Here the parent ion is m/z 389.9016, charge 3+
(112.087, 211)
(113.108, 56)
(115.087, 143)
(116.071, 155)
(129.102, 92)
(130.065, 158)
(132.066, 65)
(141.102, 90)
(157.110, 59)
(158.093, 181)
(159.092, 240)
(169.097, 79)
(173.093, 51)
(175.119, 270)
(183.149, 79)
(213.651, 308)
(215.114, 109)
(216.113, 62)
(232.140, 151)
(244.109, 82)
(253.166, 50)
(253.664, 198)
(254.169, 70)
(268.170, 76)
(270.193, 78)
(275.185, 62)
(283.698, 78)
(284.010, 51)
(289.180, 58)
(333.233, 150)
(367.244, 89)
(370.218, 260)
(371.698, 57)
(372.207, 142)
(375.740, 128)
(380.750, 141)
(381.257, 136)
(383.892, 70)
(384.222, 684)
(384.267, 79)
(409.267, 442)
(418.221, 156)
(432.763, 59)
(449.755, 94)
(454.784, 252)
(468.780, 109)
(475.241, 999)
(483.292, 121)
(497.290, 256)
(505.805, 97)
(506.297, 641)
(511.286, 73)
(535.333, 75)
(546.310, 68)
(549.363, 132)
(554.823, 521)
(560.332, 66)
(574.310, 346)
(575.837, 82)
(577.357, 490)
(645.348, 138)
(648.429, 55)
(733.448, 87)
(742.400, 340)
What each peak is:
  175.119 y1 +R
  232.140 y2 +G
  418.221 y3 +W
  475.241 y4 +G
  574.310 y5 +V
  645.348 y6 +A
  742.400 y7 +P
  449.755 y8²⁺ +R
  506.297 y9²⁺ +I
  270.193 b2 +RI
  213.651 b3²⁺ +R
  375.740 b7²⁺
  468.780 b8²⁺ +W
  497.290 b9²⁺ +G
  157.110 y1-H2O
  158.093 y1-NH3
  215.114 y2-NH3
  253.166 b2-NH3
  409.267 b3-NH3
  253.664 b4-NH3²⁺
  577.357 b5-NH3
  289.180 b5-NH3²⁺
  733.448 b7-NH3
  384.222 prec-NH3³⁺
  141.102 int(PA-CO)
  169.097 int(PA)
  216.113 int(GW-CO)
  244.109 int(GW)
  367.244 int(IRP)
  112.087 immonium R-NH3
  159.092 immonium W
Candidates, best first:
* RIRPAVGWGR, 0.99
Modifications: none; Molecular formula: C52H86N20O11; Error: +3.8 ppm; Protein match: Lysyl oxidase homolog 3 (LOXL3, P58215); Species: Homo sapiens; Stretches of unproven order: none

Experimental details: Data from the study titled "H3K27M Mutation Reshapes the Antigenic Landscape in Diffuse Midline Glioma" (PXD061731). The sample is from Homo sapiens. Sample conditions: strain: BT245; material: cells; genotype: H3K27M knockout (mutant H3F3A allele disrupted); health: diffuse midline glioma, H3K27-altered; treatment: untreated; medium: tumour stem medium; extract: HLA class I immunoprecipitation (W6/32). No protease digestion was performed before the peptides were measured. The mass spectrometer used was Orbitrap Exploris 480, with HCD as the fragmentation method.